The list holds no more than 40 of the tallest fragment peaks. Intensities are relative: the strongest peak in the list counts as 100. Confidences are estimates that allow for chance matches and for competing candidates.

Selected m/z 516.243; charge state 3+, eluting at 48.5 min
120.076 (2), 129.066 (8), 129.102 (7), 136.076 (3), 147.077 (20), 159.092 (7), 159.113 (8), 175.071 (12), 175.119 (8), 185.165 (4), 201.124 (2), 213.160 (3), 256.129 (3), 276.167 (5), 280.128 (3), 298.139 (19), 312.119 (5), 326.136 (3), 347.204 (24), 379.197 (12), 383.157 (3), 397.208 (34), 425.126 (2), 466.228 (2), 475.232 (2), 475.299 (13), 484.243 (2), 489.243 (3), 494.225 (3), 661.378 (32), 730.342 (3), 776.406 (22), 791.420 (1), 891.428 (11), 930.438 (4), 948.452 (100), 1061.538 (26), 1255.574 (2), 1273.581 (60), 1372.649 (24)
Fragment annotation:
y(8)	948.452
y(11)	1273.581
y(5)	661.378
y(9)	1061.538
y(12)	1372.649
y(3)	347.204
y(6)	776.406
a(2)	147.077
y(4)	475.299
b(2)	175.071
y(7)	891.428
y(1)	175.119
W immonium	159.092
y(2)	276.167
int. VN[-17.0265]D	312.119
y(8)-H2O	930.438
int. N[-17.0265]DIG	383.157
int. N[-17.0265]DI	326.136
y(13)^2	730.342
b(3)-H2O	256.129
y(11)-H2O	1255.574
Ranked matches:
1) SSVN[-17.0265]DIGDDWKATR, 75%

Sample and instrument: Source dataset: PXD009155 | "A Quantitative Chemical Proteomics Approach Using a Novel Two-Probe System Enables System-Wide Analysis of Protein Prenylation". Species in the dataset: Homo sapiens and Mus musculus. Digest: trypsin. Source instrument: Q Exactive.